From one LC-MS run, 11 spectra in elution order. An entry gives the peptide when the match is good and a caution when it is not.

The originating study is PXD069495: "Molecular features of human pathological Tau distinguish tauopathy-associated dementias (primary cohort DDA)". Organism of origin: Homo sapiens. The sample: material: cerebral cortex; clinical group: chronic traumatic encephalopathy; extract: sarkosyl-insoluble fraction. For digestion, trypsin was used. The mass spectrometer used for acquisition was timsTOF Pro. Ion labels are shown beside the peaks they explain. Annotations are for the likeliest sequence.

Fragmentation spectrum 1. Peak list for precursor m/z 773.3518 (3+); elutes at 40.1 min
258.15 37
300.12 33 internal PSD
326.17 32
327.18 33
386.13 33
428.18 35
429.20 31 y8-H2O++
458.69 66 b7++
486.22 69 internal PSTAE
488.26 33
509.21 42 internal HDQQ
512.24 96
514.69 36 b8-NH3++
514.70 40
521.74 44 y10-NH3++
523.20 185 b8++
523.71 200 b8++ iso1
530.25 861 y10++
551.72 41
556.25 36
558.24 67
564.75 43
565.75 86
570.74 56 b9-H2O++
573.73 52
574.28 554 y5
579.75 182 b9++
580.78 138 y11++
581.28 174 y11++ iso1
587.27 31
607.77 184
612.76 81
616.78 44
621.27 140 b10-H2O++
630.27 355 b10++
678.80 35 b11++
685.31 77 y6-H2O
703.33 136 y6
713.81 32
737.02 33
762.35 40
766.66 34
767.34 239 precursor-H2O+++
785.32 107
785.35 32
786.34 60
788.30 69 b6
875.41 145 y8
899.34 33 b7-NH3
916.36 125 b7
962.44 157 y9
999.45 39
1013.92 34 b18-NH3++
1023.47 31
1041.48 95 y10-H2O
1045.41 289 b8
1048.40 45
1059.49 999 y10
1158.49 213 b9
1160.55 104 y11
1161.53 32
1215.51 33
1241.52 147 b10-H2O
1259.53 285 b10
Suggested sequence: MEFHDQQELTPSTAEPSDQK
Match probability: 90%
Alternative assignments: none found
Modified residues: none | Error: +7.2 ppm | Protein: Microtubule-associated protein 2 (MAP2, P11137) | Protein's organism: Homo sapiens | Measured neutral mass: 2317.034 Da | Order taken from the database: M1-Q6, T13-A14, P16-K20

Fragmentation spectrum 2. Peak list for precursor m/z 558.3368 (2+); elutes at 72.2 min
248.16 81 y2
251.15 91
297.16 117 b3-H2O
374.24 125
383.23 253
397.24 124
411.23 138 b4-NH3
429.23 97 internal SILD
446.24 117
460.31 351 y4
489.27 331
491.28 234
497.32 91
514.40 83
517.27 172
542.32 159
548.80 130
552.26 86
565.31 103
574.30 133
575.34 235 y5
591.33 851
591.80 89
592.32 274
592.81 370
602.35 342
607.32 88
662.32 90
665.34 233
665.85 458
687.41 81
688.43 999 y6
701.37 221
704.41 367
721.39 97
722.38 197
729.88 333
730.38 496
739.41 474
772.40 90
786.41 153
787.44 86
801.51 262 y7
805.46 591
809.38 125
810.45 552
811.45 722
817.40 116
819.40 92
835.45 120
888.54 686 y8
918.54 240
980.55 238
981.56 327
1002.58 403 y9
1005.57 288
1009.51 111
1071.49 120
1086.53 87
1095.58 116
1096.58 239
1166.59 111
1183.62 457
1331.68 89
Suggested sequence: INSILDIVTK
Match probability: 99%
Alternative assignments: none found
Modified residues: none | Error: -0.7 ppm | Protein: Raftlin-2 (RFTN2, Q52LD8) | Protein's organism: Homo sapiens | Measured neutral mass: 1114.659 Da | Order taken from the database: I7-V8, T9-K10

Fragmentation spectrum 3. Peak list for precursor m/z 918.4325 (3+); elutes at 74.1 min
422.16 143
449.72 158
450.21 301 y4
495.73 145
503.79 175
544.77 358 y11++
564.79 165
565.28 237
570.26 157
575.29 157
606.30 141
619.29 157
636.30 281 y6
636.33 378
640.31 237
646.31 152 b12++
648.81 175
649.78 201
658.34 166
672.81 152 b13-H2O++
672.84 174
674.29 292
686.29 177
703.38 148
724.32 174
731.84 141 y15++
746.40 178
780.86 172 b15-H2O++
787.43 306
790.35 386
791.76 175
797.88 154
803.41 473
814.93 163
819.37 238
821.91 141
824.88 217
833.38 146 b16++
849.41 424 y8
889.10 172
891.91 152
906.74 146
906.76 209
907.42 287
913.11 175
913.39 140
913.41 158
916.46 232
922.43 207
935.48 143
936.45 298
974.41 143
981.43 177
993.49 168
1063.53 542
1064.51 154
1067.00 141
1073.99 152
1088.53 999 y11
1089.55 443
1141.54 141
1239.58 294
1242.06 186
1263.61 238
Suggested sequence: DASFHIFPSTSTAESSPAANVSVMDGK
Match probability: 60%
Alternative assignments: none found
Measured neutral mass: 2752.276 Da

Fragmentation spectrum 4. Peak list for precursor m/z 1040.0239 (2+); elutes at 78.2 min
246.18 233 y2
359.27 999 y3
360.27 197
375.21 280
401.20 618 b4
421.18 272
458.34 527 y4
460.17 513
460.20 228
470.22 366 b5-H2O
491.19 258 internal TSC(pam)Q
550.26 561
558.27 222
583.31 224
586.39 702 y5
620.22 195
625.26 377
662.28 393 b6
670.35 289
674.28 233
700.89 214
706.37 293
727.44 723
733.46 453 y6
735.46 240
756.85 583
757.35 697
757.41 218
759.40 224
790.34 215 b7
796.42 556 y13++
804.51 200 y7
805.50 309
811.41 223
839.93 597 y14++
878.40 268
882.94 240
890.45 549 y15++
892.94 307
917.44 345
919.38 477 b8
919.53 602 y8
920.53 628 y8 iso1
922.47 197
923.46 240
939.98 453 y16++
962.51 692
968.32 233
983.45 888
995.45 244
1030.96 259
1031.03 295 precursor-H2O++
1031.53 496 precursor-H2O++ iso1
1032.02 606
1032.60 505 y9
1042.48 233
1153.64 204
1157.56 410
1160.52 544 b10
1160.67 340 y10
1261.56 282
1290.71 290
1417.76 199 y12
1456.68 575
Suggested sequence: EAVTSC(pam)QEQLDAFQVLVK
Match probability: 99%
Alternative assignments: none found
Modified residues: propionamide on C6 | Error: -1.0 ppm | Protein: Dystonin (DST, Q03001) | Protein's organism: Homo sapiens | Measured neutral mass: 2078.033 Da | Order taken from the database: E1-A2, V17-K18

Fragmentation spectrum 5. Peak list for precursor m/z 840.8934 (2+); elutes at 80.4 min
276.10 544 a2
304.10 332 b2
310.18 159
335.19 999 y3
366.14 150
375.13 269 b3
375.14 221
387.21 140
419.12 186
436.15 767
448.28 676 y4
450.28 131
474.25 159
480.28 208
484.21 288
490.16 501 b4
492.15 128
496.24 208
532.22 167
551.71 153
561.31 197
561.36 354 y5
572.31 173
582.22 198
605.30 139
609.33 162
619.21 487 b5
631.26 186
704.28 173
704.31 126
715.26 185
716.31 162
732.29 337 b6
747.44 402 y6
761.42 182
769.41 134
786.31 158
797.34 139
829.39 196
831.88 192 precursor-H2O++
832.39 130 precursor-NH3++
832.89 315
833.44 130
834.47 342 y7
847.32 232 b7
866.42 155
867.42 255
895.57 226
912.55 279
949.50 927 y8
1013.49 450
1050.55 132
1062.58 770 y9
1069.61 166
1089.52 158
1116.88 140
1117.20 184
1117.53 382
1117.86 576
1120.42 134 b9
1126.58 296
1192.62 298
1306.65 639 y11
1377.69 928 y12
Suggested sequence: C(pam)EADELDSWLLSTK
Match probability: 99%
Alternative assignments: none found
Modified residues: propionamide on C1 | Error: +0.6 ppm | Protein: Nesprin-1 (SYNE1, Q8NF91) | Protein's organism: Homo sapiens | Measured neutral mass: 1679.772 Da | Order taken from the database: C1-E2, S12-K14

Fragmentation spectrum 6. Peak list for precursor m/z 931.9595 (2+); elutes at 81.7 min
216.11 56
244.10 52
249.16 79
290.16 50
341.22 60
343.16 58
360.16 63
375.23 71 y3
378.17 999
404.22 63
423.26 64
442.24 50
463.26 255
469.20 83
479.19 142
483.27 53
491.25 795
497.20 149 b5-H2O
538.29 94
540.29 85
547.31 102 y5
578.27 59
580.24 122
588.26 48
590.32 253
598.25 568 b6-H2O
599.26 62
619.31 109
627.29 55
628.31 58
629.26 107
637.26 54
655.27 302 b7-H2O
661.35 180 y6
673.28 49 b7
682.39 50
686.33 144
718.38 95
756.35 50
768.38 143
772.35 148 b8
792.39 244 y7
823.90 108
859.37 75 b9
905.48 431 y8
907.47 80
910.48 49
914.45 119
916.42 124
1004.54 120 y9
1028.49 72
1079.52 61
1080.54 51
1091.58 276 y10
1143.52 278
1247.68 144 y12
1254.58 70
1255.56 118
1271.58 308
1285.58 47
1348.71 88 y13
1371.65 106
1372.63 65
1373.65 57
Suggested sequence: (pyro)-QNSTTTGVSVIMNTALDK
Match probability: 99%
Alternative assignments: none found
Modified residues: cyclisation to pyroglutamate on the N-terminus | Error: -2.5 ppm | Protein: Serine/threonine-protein kinase DCLK2 (DCLK2, Q8N568) | Protein's organism: Homo sapiens | Measured neutral mass: 1861.904 Da | Order taken from the database: Q1-T5, T14-A15, L16-K18
Probably co-isolated: DVYIVQDLM(ox)ETDLYK, 2+, precursor 930.95. Ions: b3 = 378.17; b4 = 491.25; y4 = 538.29; b5 = 590.32; b6 = 718.38; y6 = 768.38; y9 = 1143.52; y10 = 1271.58

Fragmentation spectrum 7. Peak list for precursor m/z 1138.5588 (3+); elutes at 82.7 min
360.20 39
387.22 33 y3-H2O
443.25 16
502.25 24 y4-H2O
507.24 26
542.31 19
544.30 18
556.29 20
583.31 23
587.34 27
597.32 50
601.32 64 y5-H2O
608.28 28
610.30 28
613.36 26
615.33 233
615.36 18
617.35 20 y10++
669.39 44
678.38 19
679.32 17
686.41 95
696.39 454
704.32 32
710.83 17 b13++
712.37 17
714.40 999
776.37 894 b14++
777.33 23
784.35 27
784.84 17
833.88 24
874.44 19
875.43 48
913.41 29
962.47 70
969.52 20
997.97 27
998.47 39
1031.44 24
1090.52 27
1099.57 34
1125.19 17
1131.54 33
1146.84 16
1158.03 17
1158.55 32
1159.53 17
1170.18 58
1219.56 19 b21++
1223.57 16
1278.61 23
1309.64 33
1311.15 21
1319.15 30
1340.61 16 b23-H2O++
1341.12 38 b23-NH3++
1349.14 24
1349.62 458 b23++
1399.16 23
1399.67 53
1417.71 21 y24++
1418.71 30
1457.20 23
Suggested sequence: VAFDFAAREMAPNMAEWDQKELFPVDVMR
Match probability: 40%
Alternative assignments: KHYELAGVAEGWEEGTEASPPTLQEVVTEKE (confidence 15%)
The fragments do not clearly separate these candidates.
Measured neutral mass: 3412.655 Da

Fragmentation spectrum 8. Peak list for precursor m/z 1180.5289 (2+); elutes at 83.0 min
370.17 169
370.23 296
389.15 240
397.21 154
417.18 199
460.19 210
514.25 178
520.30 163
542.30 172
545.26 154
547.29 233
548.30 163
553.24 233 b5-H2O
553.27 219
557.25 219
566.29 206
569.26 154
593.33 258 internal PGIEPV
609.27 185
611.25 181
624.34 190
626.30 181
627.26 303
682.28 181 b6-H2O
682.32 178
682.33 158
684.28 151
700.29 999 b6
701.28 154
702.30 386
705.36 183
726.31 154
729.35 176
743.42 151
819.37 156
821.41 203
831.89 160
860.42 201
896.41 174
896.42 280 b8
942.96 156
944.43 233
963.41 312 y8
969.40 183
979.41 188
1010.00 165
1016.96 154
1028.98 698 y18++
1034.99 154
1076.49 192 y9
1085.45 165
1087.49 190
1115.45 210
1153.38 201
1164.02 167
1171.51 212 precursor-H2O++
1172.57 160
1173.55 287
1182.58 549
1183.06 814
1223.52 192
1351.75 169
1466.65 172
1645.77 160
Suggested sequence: EC(pam)PGIEPVC(pam)VDLGDWEATER
Match probability: 90%
Alternative assignments: none found
Modified residues: propionamide on C2 and propionamide on C9 | Error: -1.2 ppm | Protein: L-xylulose reductase (DCXR, Q7Z4W1) | Protein's organism: Homo sapiens | Measured neutral mass: 2359.043 Da | Order taken from the database: E1-C2, P3-E6, P7-V8, C9-D11, G13-R20

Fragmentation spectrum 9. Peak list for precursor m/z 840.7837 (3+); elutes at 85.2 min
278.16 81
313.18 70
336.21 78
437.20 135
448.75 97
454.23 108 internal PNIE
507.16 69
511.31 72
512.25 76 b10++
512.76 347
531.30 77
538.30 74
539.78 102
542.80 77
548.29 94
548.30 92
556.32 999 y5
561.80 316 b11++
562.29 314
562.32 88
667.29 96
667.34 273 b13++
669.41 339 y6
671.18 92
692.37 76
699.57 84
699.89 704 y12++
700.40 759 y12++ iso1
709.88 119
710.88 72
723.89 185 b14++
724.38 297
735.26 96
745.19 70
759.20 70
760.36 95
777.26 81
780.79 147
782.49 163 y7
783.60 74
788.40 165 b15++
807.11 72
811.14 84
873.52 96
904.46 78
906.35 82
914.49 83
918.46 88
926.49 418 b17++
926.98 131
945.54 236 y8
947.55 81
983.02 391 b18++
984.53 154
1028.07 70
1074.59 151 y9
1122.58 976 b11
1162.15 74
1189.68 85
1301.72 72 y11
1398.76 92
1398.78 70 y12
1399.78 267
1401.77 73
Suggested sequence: TPVGDKEPQAVPNIEYLLPNIGR
Match probability: 90%
Alternative assignments: none found
Modified residues: none | Error: -3.6 ppm | Protein: Rho GTPase-activating protein 23 (ARHGAP23, Q9P227) | Protein's organism: Homo sapiens | Measured neutral mass: 2519.329 Da | Order taken from the database: T1-A10, P19-R23

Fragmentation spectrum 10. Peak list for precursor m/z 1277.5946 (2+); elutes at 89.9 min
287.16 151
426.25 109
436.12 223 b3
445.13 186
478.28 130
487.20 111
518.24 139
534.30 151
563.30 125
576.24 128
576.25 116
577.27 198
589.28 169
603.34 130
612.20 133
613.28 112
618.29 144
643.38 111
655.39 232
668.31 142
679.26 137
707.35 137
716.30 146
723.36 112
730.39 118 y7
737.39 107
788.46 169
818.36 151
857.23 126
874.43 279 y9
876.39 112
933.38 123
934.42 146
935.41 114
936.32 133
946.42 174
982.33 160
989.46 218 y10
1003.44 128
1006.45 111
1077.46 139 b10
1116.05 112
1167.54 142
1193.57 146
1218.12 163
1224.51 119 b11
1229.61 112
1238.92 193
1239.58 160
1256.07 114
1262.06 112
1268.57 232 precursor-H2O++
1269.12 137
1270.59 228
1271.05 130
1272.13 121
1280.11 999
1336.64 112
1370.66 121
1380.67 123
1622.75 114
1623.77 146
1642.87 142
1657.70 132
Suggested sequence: C(pam)SC(pam)AEALLSGFEVIDGSQVSSGPR
Match probability: 60%
Alternative assignments: none found
Measured neutral mass: 2553.175 Da

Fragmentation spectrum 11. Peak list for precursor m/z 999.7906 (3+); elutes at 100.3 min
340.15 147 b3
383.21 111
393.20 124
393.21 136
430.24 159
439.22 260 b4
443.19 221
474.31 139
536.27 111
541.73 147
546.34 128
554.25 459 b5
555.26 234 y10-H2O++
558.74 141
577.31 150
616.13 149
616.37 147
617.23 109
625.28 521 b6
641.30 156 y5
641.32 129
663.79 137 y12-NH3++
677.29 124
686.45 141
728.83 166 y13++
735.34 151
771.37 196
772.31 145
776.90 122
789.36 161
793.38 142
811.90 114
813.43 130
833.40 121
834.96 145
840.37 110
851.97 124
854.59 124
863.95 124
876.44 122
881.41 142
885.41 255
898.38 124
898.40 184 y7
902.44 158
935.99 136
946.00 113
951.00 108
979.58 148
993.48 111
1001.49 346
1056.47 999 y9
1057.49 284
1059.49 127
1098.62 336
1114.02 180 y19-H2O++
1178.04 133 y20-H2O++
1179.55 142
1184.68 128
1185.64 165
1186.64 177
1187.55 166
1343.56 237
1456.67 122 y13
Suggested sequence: (pyro)-QVEVDAQQC(pam)MLEILDTAGTEQFTAM(ox)R
Match probability: 90%
Alternative assignments: none found
Modified residues: cyclisation to pyroglutamate on the N-terminus, propionamide on C9 and oxidation on M25 | Error: -2.2 ppm | Measured neutral mass: 2996.350 Da | Order taken from the database: Q1-E3, Q7-I13, L14-A17, G18-T19, E20-Q21, F22-R26